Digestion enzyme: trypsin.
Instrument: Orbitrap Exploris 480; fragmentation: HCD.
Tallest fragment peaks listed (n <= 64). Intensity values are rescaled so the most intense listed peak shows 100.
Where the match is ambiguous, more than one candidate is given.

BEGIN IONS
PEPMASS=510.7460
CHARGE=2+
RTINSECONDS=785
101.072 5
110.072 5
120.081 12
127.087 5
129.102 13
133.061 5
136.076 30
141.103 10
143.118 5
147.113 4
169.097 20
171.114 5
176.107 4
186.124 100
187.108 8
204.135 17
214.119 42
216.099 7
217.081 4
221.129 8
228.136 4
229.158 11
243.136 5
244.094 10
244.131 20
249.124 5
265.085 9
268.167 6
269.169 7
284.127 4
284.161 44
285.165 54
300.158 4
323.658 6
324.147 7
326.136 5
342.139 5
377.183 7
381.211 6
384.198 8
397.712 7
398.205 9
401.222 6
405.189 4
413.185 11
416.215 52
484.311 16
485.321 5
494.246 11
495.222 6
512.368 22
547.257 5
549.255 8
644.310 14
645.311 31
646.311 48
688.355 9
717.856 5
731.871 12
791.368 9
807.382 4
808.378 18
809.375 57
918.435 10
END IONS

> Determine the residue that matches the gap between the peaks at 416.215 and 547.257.
The step is 131.042; methionine (M) has residue mass 131.040 and matches it.

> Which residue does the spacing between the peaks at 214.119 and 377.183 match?
Here the gap is 163.064, a match for tyrosine (Y) with its residue mass of 163.063.

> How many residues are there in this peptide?
The peptide is 9 residues long.

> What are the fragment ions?
y1-H2O+: 129.102
Imm-Y: 136.076
y1+: 147.113
a2+: 186.124
y2-NH3+: 187.108
y2+: 204.135
b2+: 214.119
b3+: 377.183
y4-H2O+: 398.205
y4+: 416.215
y5+: 547.257
y6+: 644.310

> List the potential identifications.
NVYPMPDGK, probability 99%

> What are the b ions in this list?
b2 and b3.

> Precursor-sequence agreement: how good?
The calculated m/z equals 510.7446; accordingly, the error equals +2.8 ppm.

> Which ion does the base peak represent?
The ion a2+ accounts for m/z 186.124: the first 2 residues (NV), charge 1+, minus CO.

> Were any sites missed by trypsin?
No missed sites.